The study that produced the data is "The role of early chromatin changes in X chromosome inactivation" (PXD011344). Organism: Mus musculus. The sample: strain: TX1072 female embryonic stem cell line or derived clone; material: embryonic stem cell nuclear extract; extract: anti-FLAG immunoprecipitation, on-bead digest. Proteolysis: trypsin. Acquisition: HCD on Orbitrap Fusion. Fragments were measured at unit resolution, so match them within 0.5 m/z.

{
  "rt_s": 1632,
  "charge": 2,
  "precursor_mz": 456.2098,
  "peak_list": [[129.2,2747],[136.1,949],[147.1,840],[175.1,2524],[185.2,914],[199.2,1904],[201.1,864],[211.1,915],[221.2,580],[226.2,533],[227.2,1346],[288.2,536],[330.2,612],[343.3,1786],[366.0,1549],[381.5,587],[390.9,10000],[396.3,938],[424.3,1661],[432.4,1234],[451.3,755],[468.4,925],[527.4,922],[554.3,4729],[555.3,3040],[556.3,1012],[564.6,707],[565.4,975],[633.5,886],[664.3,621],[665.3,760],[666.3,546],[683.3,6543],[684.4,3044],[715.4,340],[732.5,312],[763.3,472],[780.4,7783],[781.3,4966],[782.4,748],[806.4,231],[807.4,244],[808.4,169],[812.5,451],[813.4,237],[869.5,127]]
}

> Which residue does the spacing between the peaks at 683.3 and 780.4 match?
The residue mass of proline (P) is 97.1, which matches the gap of 97.1.

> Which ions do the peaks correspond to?
175.1 y1, 288.2 y2, 451.3 y3, 554.3 y4, 683.3 y5, 780.4 y6, 390.9 y6 2+, 665.3 y5-H2O, 763.3 y6-NH3, 211.1 b2-H2O, 201.1 a2, 330.2 a3, 136.1 immonium Y, 684.4 y5 M+1, 781.3 y6 M+1

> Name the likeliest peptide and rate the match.
MPECYIR (0.99)